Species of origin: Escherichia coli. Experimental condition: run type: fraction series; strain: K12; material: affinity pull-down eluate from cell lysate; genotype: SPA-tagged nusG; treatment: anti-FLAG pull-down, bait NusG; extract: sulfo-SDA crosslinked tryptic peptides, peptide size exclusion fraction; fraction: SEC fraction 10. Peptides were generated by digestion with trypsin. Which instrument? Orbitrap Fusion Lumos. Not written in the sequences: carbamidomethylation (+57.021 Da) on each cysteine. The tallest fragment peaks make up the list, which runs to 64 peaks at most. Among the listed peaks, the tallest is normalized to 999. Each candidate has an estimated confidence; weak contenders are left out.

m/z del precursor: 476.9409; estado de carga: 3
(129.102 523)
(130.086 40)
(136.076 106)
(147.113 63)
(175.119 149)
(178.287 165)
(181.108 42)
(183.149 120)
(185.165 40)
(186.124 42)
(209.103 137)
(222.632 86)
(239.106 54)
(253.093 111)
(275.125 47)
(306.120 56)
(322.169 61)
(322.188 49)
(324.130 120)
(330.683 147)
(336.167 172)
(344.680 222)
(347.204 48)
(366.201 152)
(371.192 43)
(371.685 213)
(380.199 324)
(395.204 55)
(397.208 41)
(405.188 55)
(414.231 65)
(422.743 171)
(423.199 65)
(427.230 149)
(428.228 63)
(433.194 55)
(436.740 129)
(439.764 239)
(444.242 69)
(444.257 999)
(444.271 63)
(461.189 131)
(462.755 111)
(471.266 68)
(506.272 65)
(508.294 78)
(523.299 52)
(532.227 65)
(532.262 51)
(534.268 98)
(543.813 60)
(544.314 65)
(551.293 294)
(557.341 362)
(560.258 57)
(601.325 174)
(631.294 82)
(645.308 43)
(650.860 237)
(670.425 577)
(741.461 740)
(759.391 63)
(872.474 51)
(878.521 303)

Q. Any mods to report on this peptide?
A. No modification to report.

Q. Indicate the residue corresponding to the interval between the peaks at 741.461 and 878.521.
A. Taking the difference yields 137.060, in agreement with histidine (H), residue mass 137.059.

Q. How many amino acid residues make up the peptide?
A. 13 amino acid residues.

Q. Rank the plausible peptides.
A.
#1 KVDAHHAIIPTAR	confident

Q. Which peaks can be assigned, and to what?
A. y1 = 175.12, internal AH-28 = 181.11, internal AH = 209.10, y4^2 = 222.63, internal HH = 275.13, internal HAI = 322.19, internal DAH = 324.13, b6-17^2 = 336.17, b6^2 = 344.68, y3 = 347.20, b7-18^2 = 371.19, b7-17^2 = 371.69, b7^2 = 380.20, b4-17 = 397.21, b4 = 414.23, internal VDAH = 423.20, y4-17 = 427.23, b8-17^2 = 428.23, b8^2 = 436.74, y8^2 = 439.76, y4 = 444.26, internal DAHH = 461.19, precursor-17^3 = 471.27, y9^2 = 508.29, a5 = 523.30, b5-17 = 534.27, y10^2 = 543.81, y10^2 isotope = 544.31, b5 = 551.29, y5 = 557.34, y11^2 = 601.33, y12^2 = 650.86, y6 = 670.43, y7 = 741.46, b7 = 759.39, b8 = 872.47, y8 = 878.52

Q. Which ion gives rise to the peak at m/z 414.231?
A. The m/z 414.231 peak is b4, meaning the first 4 residues (KVDA), charge 1+.